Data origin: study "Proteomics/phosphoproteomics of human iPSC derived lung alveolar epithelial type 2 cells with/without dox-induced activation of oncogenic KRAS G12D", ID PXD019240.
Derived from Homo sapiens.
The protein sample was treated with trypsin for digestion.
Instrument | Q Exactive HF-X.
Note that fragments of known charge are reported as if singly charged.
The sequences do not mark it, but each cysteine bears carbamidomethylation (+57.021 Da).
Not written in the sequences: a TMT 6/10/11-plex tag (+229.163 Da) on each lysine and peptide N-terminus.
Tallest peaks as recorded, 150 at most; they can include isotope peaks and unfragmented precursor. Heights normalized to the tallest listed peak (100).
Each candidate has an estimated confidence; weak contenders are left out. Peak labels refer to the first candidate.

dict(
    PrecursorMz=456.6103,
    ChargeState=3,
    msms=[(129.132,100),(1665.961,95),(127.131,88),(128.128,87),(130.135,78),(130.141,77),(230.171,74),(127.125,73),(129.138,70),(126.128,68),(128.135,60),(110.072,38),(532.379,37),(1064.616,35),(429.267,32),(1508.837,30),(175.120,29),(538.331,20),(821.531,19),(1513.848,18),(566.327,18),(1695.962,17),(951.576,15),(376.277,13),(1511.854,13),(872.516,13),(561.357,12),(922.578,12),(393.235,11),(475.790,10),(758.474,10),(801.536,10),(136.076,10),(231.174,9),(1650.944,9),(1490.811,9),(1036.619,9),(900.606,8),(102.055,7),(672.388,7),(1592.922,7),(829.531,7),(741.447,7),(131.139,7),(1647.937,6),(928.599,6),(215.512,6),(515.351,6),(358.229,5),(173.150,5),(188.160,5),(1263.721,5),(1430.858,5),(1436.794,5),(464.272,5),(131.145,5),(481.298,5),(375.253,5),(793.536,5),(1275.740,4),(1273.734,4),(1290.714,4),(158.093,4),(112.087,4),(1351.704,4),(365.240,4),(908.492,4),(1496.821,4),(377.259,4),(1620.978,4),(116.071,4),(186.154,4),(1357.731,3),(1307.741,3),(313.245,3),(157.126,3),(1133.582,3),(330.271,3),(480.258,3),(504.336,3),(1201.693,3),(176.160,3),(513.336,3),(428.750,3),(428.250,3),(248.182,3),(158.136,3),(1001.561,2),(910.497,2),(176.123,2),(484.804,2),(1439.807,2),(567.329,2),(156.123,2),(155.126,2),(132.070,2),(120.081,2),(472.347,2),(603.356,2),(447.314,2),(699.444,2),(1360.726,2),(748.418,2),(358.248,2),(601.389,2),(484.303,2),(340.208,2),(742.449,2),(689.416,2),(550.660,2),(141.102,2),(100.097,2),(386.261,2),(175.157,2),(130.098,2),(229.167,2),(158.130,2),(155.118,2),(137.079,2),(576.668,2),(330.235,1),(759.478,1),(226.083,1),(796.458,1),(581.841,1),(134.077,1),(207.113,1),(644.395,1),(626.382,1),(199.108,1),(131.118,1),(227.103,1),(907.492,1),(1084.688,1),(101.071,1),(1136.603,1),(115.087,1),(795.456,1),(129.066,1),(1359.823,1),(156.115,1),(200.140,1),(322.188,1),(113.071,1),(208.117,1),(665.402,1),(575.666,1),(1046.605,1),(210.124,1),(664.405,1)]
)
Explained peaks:
| m/z | ion |
|---|---|
| 376.277 | y1 |
| 447.314 | y2 |
| 504.336 | y3 |
| 561.357 | y4 |
| 689.416 | y5 |
| 358.229 | b2 |
| 429.267 | b3 |
| 566.327 | b4 |
| 340.208 | b5++ |
| 672.388 | y5-NH3 |
| 330.235 | a2 |
| 538.331 | a4 |
| 101.071 | Q immonium |
| 110.072 | H immonium |
| 230.171 | whole tag |
| 126.128 | tag reporter |
| 127.125 | tag reporter |
| 127.131 | tag reporter |
| 128.128 | tag reporter |
| 128.135 | tag reporter |
| 129.132 | tag reporter |
| 129.138 | tag reporter |
| 130.135 | tag reporter |
| 130.141 | tag reporter |
| 131.139 | tag reporter |
| 131.145 | tag reporter |
| 231.174 | whole tag M+1 |
| 567.329 | b4 M+1 |
Leading candidate: AGAHLQGGAK [confident]
PTMs: only the fixed ones
Chemical formula: C54[13C]8H104N16[15N]2O16
Theoretical neutral mass: 1366.8087 Da
Matched intensity: 58%
From protein: Glyceraldehyde-3-phosphate dehydrogenase (GAPDH, P04406)
Location: 108-117
Organism: Homo sapiens
Neutral mass: 1366.809 Da
Order not shown by the fragments: A1-G2